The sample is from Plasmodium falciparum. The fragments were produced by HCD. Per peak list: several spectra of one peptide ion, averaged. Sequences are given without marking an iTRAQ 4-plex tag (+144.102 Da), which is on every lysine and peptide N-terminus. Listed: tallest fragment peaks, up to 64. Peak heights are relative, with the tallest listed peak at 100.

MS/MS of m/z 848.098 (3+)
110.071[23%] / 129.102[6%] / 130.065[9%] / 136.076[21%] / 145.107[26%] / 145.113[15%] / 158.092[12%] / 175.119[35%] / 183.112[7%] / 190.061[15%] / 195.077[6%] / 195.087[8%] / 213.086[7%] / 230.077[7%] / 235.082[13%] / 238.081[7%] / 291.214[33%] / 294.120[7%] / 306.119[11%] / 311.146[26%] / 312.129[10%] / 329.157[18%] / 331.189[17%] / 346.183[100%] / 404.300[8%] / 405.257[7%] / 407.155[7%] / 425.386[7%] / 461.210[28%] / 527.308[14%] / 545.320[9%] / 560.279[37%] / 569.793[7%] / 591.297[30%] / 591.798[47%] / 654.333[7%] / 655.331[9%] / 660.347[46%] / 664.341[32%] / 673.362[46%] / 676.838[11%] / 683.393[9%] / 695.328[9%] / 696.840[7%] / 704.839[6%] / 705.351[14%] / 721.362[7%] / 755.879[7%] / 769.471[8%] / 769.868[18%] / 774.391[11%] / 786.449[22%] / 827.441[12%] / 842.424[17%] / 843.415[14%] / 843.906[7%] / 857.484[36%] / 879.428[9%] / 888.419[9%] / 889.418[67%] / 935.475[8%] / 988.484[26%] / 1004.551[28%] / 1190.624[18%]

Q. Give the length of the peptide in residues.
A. A total of 21 residues.

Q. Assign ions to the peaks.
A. [(110.071, "imm H"), (145.107, "cleaved tag"), (158.092, "y1-NH3"), (175.119, "y1"), (195.087, "internal HG"), (230.077, "internal DN"), (329.157, "y3-NH3"), (331.189, "b1"), (346.183, "y3"), (461.210, "y4"), (527.308, "b3-H2O"), (545.320, "b3"), (560.279, "y5"), (660.347, "b4"), (664.341, "y12(2+)"), (673.362, "y6"), (676.838, "b10(2+)"), (696.840, "b11-NH3(2+)"), (705.351, "b11(2+)"), (721.362, "y13(2+)"), (769.868, "b12(2+)"), (774.391, "b5"), (786.449, "y7"), (827.441, "y15(2+)"), (842.424, "parent-NH3(3+)"), (857.484, "y8"), (889.418, "b6"), (988.484, "b7"), (1004.551, "y9"), (1190.624, "y11")]

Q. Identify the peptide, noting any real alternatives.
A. WITDNDVLNHGEFALLVDGNR - secure, 99%

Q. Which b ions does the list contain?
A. b1, b3, b4, b5, b6, b7, b10, b11 and b12.

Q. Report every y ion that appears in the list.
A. y1, y3, y4, y5, y6, y7, y8, y9, y11, y12, y13 and y15.